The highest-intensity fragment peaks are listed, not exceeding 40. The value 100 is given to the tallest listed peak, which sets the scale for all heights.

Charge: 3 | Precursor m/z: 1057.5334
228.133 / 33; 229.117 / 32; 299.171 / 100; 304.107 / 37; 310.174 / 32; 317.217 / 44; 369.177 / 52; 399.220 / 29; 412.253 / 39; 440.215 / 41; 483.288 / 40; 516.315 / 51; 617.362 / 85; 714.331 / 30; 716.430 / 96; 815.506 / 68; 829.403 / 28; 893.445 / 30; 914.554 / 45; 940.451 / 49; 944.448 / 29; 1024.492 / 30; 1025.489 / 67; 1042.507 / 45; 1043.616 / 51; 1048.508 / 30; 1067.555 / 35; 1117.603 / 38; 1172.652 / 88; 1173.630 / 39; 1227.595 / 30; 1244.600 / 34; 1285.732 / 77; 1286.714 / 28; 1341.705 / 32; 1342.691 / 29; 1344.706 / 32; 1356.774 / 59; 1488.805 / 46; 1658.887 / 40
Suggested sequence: (pyro)-QTVGAGDTVNVAM(ox)QEDAQALEEVVVTAQGIK (prob. 0.90)
Molecular formula: C133H220N36O51S | Backbone bonds with an ion: 12 of 30 | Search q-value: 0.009 | Order taken from the database: Q1-G4, G6-V11, A12-Q18, E22-V23, A27-Q28, G29-K31
Peak annotations:
- 228.133: int VGA
- 229.117: int EV
- 299.171: int QGI
- 317.217: y(3)
- 369.177: b(4)
- 440.215: b(5)
- 516.315: y(5)
- 617.362: y(6)
- 716.430: y(7)
- 815.506: y(8)
- 1025.489: b(11)
- 1043.616: y(10)
- 1172.652: y(11)
- 1285.732: y(12)
- 1356.774: y(13)

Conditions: organism=Maribacter sp. MAR_2009_72. Proteolysis was carried out with trypsin. How were the spectra acquired? On Q Exactive HF, using HCD.